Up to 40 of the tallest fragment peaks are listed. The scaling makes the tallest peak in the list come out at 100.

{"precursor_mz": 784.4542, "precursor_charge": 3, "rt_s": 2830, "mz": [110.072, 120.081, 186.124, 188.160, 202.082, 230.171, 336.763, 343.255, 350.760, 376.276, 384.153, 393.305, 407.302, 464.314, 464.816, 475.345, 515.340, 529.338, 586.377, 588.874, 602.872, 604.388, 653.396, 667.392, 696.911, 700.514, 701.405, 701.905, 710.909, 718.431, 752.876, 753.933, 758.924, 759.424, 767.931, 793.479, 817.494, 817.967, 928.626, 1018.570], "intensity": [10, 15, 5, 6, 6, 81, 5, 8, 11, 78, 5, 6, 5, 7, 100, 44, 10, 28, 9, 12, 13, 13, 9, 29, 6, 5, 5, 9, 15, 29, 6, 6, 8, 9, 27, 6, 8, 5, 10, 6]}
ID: [+229.1629]-LK[+229.1629]IDEFESNVNEVK[+229.1629] [99%]
PTMs: a TMT 6/10/11-plex tag on the N-terminus, a TMT 6/10/11-plex tag on K2 and a TMT 6/10/11-plex tag on K14 | Elemental formula: C97[13C]12H178N21[15N]3O32 | Monoisotopic mass: 2350.3353 Da | Mass error: +2.3 ppm | Cleavages seen: 13 of 13 | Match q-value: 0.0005 | Source protein: Voltage-dependent L-type calcium channel subunit alpha-1S (Cacna1s, Q02789) | Protein positions: 720-733 | Precursor neutral mass: 2350.341 Da | Stretches of unproven order: none
Matched peaks:
y1: 376.276
y2: 475.345
y3: 604.388
y4: 718.431
y5: 817.494
y7: 1018.570
b1: 343.255
b2: 700.514
b2(2+): 350.760
b3(2+): 407.302
b4: 928.626
b4(2+): 464.816
b5(2+): 529.338
b6(2+): 602.872
b7(2+): 667.392
b8(2+): 710.909
b9(2+): 767.931
y3-18: 586.377
y4-17: 701.405
b8-18(2+): 701.905
b9-18(2+): 758.924
b9-17(2+): 759.424
int SN: 202.082
imm(F): 120.081
cleaved tag: 230.171

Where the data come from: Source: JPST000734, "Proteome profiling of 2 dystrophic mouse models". The biological material was derived from Mus musculus. The sample: strain: C57BL/6 background; material: tibialis anterior muscle; health: mixed: healthy and Duchenne muscular dystrophy models; multiplexed genotypes: wild type, mdx, mdx52 (3 mice each); fraction: IEF fraction 49. Proteolysis: trypsin. Acquisition details: instrument Q Exactive, fragmentation HCD.